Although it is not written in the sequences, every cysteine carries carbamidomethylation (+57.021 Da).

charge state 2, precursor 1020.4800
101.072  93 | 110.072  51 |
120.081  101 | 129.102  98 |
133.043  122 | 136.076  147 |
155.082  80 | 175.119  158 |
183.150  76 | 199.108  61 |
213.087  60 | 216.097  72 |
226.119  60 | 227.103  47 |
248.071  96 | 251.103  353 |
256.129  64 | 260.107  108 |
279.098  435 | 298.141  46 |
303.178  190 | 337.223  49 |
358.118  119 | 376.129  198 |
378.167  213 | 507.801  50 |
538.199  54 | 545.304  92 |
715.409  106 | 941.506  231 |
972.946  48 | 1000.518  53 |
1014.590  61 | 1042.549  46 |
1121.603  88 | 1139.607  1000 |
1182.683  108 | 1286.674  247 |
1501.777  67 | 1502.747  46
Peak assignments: 1139.607 y11, 279.098 b2, 251.103 a2, 1286.674 y12, 941.506 y9, 378.167 b3, 376.129 internal CSQ, 303.178 y3, 175.119 y1, 136.076 immonium Y, 133.043 immonium C(cam), 358.118 internal CSQ-H2O, 260.107 internal VC, 715.409 y7, 120.081 immonium F, 248.071 internal CS, 101.072 immonium Q, 545.304 y5, 1121.603 y11-H2O, 216.097 internal SQ, 1501.777 y14, 199.108 internal PT, 538.199 b4, 227.103 internal PE, 1042.549 y10, 298.141 internal PEA
Rank 1: DYVCSQFPTPEAVLEGAR at M+1
Certainty: 90%
Share of listed intensity explained: 83%
Protein match: Transcription elongation factor SPT6 (SUPT6H, Q7KZ85)
Measured neutral mass: 2038.945 Da (M+1 peak)

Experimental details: The origin of the sample is Homo sapiens. Recorded for this sample: material: peripheral blood mononuclear cells; treatment: inflammatory stimulation; extract: nuclear proteins; method: Q Exactive LC-MS/MS. Peptides were generated by digestion with trypsin. Fragmentation = HCD.